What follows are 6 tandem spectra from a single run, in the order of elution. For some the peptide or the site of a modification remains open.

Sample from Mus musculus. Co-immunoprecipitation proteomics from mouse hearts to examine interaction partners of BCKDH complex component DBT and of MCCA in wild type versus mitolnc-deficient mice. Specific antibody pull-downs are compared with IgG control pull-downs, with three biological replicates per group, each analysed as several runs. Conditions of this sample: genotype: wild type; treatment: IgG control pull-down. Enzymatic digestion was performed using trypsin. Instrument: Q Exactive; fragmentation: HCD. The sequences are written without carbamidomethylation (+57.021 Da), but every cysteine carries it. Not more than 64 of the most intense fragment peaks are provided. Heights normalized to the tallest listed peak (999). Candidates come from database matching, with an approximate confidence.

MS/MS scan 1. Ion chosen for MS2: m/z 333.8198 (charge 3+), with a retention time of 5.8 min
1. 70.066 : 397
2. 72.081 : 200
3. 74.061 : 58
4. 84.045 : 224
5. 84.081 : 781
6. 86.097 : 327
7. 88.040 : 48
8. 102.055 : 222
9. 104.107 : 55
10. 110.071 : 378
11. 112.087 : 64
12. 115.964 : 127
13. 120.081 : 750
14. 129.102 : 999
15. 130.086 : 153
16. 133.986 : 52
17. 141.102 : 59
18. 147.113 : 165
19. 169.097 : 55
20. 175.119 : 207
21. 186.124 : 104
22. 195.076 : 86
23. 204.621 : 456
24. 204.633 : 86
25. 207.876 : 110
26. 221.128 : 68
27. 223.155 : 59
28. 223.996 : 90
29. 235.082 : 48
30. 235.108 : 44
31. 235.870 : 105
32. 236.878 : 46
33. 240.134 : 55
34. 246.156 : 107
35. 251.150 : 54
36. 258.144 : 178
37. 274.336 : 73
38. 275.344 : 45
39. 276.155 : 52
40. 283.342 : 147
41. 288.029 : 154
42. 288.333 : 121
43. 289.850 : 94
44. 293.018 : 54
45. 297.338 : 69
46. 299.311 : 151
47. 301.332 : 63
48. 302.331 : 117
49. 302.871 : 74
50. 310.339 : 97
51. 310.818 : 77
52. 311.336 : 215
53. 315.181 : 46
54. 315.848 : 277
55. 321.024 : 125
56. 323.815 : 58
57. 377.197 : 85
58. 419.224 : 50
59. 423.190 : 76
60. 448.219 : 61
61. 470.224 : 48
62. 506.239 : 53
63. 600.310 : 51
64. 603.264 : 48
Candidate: GKFDEM(ox)EK - 0.99
Fragment ions: y1++ (74.061); imm(E-H2O) (84.045); imm(K-NH3) (84.081); imm(D) (88.040); imm(E) (102.055); imm(F) (120.081); y1-H2O (129.102); y1-NH3 (130.086); y1 (147.113); b2-NH3 (169.097); b2 (186.124); y2-H2O (258.144); y2 (276.155); b3-H2O (315.181); y3 (423.190); b4 (448.219); y5-CH4SO (603.264)

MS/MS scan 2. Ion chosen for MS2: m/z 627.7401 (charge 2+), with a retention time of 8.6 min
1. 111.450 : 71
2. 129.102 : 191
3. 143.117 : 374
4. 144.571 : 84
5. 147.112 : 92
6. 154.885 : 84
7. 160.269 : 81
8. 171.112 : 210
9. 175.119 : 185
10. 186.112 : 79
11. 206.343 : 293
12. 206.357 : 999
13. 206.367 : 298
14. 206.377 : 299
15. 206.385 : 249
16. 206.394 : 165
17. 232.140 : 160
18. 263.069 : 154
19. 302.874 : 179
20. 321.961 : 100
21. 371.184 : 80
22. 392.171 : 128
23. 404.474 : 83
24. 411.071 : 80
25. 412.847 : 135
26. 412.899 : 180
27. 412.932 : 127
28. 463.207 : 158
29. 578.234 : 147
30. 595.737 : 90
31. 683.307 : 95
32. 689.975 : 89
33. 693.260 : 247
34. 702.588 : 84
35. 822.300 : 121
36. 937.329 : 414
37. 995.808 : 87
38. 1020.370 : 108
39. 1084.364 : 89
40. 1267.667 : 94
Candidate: GIM(ox)DEDDACGR - 0.99
Fragment ions: a2 (143.117); b2 (171.112); y1 (175.119); y2 (232.140); y3 (392.171); y4 (463.207); y5 (578.234); precursor-CH4SO++ (595.737); y6 (693.260); y7 (822.300); y8 (937.329); y9-CH4SO (1020.370); y9 (1084.364)

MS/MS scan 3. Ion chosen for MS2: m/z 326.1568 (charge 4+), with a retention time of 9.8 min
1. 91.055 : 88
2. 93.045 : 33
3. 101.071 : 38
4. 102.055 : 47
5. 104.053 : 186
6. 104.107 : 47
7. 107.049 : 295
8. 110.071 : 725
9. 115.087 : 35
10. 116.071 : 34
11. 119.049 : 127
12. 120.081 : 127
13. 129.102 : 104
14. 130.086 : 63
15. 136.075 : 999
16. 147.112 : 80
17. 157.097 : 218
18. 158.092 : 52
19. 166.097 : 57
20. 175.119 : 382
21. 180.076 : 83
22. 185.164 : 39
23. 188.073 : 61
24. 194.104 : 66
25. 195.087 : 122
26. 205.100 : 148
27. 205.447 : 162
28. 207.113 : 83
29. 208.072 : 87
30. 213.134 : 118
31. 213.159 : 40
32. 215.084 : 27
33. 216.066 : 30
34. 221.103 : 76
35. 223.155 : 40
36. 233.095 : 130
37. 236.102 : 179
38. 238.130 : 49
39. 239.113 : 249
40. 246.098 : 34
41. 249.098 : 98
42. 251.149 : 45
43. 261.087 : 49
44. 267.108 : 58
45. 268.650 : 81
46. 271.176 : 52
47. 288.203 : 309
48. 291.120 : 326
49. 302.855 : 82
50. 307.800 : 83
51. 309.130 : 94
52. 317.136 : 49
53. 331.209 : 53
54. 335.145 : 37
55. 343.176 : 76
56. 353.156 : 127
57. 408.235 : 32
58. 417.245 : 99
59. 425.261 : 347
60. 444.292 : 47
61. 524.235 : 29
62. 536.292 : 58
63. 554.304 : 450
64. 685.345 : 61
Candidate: HTNYTMEHIR - 0.50; else HTNYTMEHLR - 0.50
Fragment ions, taking the likeliest candidate: imm(E) (102.055); imm(M) (104.053); imm(H) (110.071); imm(Y) (136.075); y1-NH3 (158.092); y1 (175.119); internal-TM-CO (205.100); y3++ (213.134); internal-TM-H2O (215.084); b2-H2O (221.103); internal-HI-CO (223.155); internal-TM (233.095); b2 (239.113); internal-EH-H2O (249.098); internal-HI (251.149); internal-ME (261.087); internal-EH (267.108); y4-H2O++ (268.650); y2-NH3 (271.176); y2 (288.203); b3-H2O (335.145); y5++ (343.176); b3 (353.156); y3-NH3 (408.235); y3 (425.261); y4-H2O (536.292); y4 (554.304); y5 (685.345)

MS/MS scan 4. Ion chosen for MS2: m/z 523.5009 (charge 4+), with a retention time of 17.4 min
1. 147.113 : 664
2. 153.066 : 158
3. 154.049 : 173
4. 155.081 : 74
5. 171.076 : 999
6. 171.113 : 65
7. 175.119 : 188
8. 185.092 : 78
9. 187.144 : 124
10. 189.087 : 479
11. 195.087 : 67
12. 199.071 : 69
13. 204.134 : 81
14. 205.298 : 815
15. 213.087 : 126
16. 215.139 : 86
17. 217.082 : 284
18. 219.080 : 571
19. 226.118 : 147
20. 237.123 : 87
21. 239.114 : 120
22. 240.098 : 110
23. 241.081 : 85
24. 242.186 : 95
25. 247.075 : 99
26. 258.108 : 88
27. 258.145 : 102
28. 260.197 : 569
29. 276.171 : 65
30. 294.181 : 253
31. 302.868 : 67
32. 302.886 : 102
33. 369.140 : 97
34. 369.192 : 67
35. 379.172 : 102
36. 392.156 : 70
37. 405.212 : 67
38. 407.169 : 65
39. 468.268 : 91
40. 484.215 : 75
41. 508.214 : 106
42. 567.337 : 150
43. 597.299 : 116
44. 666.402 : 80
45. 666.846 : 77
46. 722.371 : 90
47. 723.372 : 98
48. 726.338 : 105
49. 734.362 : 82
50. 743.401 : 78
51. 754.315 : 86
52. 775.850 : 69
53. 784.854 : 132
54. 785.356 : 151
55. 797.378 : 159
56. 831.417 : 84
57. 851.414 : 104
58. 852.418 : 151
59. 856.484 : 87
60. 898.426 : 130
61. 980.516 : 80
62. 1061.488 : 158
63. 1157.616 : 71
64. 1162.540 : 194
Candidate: DMQGTHTYTAELDRPDIK - 0.90
Fragment ions: y1 (147.113); a2 (219.080); y2-H2O (242.186); b2 (247.075); y2 (260.197); internal-DRPD (484.215); y6 (743.401); y7 (856.484); y10 (1157.616)

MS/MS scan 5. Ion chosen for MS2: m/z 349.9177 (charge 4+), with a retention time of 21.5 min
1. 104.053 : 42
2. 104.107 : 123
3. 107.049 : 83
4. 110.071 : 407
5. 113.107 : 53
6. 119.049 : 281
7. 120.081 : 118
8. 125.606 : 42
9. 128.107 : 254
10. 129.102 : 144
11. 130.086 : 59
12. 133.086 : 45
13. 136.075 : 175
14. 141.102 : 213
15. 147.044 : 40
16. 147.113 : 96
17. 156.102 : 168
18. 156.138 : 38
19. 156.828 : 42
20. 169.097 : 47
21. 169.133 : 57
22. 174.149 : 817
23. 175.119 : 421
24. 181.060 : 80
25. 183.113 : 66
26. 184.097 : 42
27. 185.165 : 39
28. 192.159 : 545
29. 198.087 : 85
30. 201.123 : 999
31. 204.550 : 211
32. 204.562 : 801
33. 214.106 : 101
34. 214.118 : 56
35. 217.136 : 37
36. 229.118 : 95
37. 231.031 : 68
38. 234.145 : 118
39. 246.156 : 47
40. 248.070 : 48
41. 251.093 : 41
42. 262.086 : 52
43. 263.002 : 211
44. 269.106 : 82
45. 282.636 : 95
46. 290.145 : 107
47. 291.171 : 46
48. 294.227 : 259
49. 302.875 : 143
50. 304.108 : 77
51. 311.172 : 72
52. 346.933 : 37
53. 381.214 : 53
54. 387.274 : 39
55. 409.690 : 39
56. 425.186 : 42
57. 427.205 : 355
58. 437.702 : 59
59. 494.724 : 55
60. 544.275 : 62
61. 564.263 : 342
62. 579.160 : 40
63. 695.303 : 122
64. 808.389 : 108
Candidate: DIVNM(ox)LMHHDR - 0.98
Fragment ions: imm(M) (104.053); imm(H) (110.071); y1 (175.119); a2 (201.123); y3++ (214.106); b2 (229.118); y4++ (282.636); y2 (290.145); y3 (427.205); y4 (564.263); y5 (695.303); y6 (808.389)

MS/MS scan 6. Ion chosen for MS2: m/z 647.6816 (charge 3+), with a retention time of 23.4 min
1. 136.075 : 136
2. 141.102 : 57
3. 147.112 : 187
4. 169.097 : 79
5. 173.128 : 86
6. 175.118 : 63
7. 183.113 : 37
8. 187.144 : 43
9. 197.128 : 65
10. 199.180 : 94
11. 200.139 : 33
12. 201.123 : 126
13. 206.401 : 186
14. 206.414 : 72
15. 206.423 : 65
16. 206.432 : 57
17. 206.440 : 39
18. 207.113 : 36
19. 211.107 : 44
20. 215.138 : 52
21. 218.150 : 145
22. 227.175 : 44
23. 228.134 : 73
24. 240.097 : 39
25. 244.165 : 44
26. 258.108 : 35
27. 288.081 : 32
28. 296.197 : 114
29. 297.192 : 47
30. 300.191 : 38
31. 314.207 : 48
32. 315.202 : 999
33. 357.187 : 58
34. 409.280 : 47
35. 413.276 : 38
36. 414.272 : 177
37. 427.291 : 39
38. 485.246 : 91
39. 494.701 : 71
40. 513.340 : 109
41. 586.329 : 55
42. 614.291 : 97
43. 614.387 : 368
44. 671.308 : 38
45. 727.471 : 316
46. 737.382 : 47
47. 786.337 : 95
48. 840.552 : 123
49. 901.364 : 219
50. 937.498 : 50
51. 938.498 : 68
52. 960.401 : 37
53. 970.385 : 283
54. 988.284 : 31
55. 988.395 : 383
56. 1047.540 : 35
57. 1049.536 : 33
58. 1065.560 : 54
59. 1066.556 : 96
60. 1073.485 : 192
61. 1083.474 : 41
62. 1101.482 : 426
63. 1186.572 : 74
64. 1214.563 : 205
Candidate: RAEQEGDDSLLITVVPAK - 0.99
Fragment ions: internal-PA-CO (141.102); y1 (147.112); internal-PA (169.097); internal-IT-CO (187.144); internal-VP (197.128); internal-LL-CO (199.180); y2-H2O (200.139); y2-NH3 (201.123); internal-IT (215.138); y2 (218.150); internal-LL (227.175); internal-EQ-H2O (240.097); internal-EQ (258.108); internal-GDD (288.081); internal-VVP (296.197); y3-H2O (297.192); internal-TVV (300.191); internal-SLL (314.207); y3 (315.202); b3 (357.187); internal-ITVV (413.276); y4 (414.272); internal-SLLI (427.291); b4 (485.246); b9++ (494.701); y5 (513.340); b5 (614.291); y6 (614.387); b6 (671.308); y7 (727.471); b7 (786.337); y8 (840.552); b8 (901.364); a9 (960.401); b9-H2O (970.385); b9 (988.395); a10 (1073.485); b10-H2O (1083.474); b10 (1101.482); a11 (1186.572); b11 (1214.563)